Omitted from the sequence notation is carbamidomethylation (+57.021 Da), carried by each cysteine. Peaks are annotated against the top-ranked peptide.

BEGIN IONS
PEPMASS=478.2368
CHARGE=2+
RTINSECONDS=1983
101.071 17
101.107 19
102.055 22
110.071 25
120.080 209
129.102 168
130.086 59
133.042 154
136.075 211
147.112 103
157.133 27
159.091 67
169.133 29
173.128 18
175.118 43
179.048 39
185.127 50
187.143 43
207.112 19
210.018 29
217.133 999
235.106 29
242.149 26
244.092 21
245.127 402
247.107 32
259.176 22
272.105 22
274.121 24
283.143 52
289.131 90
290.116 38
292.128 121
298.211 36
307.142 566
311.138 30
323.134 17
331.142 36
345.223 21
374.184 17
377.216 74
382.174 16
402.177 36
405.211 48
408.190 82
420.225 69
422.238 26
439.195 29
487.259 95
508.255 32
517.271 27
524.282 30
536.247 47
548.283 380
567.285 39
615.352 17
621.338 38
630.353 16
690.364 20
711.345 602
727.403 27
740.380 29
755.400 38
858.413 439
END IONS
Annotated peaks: 101.107 is imm(K) | 120.080 is imm(F) | 129.102 is y1-18 | 130.086 is y1-17 | 133.042 is imm(C(cam)) | 136.075 is imm(Y) | 147.112 is y1 | 207.112 is internal YA-28 | 217.133 is a2 | 235.106 is internal YA | 242.149 is internal AGL | 245.127 is b2 | 274.121 is internal LC | 283.143 is internal FY-28 | 289.131 is y2-18 | 290.116 is y2-17 | 292.128 is internal YAG | 307.142 is y2 | 311.138 is internal FY | 331.142 is internal GLC | 382.174 is internal FYA | 402.177 is internal AGLC | 405.211 is internal YAGL | 408.190 is b3 | 420.225 is y3 | 439.195 is internal FYAG | 508.255 is a5 | 536.247 is b5 | 548.283 is y5 | 711.345 is y6 | 858.413 is y7
Peptide matches:
#1 PFYAGLCK, probability 99%
Cleavages seen: 6 of 7 | Order not shown by the fragments: A4-G5

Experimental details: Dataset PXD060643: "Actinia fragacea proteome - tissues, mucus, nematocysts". The biological source of the sample is Actinia fragacea. The proteins had been digested by trypsin. Note that the data were acquired on Q Exactive HF with HCD fragmentation.